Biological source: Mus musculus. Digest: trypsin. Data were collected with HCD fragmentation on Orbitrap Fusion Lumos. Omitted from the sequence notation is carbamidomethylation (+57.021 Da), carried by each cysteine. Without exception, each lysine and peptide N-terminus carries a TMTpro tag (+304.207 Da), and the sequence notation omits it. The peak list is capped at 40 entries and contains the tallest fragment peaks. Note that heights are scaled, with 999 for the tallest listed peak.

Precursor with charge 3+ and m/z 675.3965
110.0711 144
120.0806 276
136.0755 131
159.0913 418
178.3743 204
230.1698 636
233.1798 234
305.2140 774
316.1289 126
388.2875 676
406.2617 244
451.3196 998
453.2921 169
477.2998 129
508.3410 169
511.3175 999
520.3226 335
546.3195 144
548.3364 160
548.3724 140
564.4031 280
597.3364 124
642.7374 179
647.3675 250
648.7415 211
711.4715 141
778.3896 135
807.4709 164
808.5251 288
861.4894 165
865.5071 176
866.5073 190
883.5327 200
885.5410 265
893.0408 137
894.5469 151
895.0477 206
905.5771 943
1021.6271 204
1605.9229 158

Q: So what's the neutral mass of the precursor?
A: Neutral mass: 2023.168 Da; formula: (m/z − 1.00728) × 3.

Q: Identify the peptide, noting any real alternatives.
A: TKNS(+79.97)PPFLK - very strong, 98%

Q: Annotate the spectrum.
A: 451.3196 (y(1)) | 564.4031 (y(2)) | 711.4715 (y(3)) | 808.5251 (y(4)) | 905.5771 (y(5)) | 453.2921 (y(5)^2+) | 406.2617 (b(1)) | 1021.6271 (b(4)-H3PO4) | 511.3175 (b(4)-H3PO4^2+) | 642.7374 (p-H3PO4^3+) | 120.0806 (imm F) | 305.2140 (whole tag)